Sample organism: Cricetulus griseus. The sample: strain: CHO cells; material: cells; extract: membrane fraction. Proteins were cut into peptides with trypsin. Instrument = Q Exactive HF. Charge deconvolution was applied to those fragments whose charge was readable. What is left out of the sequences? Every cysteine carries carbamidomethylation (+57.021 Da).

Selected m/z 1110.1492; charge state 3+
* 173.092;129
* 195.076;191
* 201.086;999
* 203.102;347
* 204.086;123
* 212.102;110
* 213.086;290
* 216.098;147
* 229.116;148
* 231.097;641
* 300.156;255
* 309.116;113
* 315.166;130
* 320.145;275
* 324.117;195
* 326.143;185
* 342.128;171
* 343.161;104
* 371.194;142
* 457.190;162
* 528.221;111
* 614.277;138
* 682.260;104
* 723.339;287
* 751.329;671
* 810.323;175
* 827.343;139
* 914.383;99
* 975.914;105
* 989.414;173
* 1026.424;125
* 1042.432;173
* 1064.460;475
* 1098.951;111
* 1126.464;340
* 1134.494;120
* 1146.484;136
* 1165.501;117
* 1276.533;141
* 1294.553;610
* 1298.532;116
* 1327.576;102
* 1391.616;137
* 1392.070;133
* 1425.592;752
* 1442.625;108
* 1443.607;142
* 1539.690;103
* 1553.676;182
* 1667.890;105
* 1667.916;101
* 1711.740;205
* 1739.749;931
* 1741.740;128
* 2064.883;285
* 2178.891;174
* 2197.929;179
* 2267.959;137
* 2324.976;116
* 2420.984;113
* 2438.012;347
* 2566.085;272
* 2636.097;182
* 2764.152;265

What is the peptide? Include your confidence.
AEVAAGDHPTDTEMKGEPNNMAGNQSQVETEA (near certain)

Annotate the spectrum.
{"320.145": "y3", "201.086": "b2", "300.156": "b3", "371.194": "b4", "614.277": "b7", "751.329": "b8", "1064.460": "b11", "1165.501": "b12", "1294.553": "b13", "1425.592": "b14", "1553.676": "b15", "1739.749": "b17", "975.914": "b19^2", "2064.883": "b20", "2438.012": "b24", "2566.085": "b25", "1276.533": "b13-H2O", "2178.891": "b21-NH3", "2420.984": "b24-NH3", "2636.097": "b26-NH3", "2764.152": "b27-NH3", "173.092": "a2", "723.339": "a8", "203.102": "int(TE-CO)", "212.102": "int(PN)", "213.086": "int(TE-H2O)", "216.098": "int(QS)", "229.116": "int(EV)", "231.097": "int(TE)", "315.166": "int(KGE)", "326.143": "int(PNN)", "528.221": "int(PNNMA)"}

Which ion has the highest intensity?
What appears at m/z 201.086 is b2, namely the first 2 residues (AE), charge 1+.